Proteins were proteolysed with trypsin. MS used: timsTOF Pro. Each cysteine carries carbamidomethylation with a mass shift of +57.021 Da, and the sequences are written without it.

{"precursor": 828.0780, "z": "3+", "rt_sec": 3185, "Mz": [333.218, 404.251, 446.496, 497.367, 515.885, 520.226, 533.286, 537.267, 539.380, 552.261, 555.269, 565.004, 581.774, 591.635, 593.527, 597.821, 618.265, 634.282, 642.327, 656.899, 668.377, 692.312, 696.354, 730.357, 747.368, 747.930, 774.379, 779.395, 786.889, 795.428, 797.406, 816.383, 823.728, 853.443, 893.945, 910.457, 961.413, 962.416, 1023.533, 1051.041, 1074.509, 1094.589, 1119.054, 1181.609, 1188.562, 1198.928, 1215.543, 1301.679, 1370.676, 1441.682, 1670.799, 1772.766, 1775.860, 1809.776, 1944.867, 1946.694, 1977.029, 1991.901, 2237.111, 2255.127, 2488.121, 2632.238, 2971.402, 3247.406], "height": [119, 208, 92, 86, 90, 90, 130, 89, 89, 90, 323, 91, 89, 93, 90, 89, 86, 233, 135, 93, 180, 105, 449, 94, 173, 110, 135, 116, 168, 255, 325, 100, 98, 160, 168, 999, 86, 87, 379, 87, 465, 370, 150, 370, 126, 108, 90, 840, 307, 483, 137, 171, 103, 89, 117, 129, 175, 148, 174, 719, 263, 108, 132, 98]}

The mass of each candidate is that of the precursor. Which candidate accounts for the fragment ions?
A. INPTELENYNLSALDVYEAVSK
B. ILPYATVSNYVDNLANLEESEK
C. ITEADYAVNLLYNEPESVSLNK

(A)
Matched b and y ions stand at 14 for A, 0 for B and 0 for C.

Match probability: 0.99
Assigned peaks:
ion	m/z
y_8	910.46
y_20	2255.13
b_13-H2O	1441.68
b_9	1074.51
y_6	696.35
y_9	1023.53
y_11	1181.61
y_10	1094.59
b_7	797.41
b_5	555.27
b_12-H2O	1370.68
y_7	795.43
y_4	404.25
y_20-H2O	2237.11
y_20-H2O^2	1119.05
b_15-NH3	1670.80
y_5	533.29
b_10	1188.56
y_3	333.22
b_7-H2O	779.40
b_5-H2O	537.27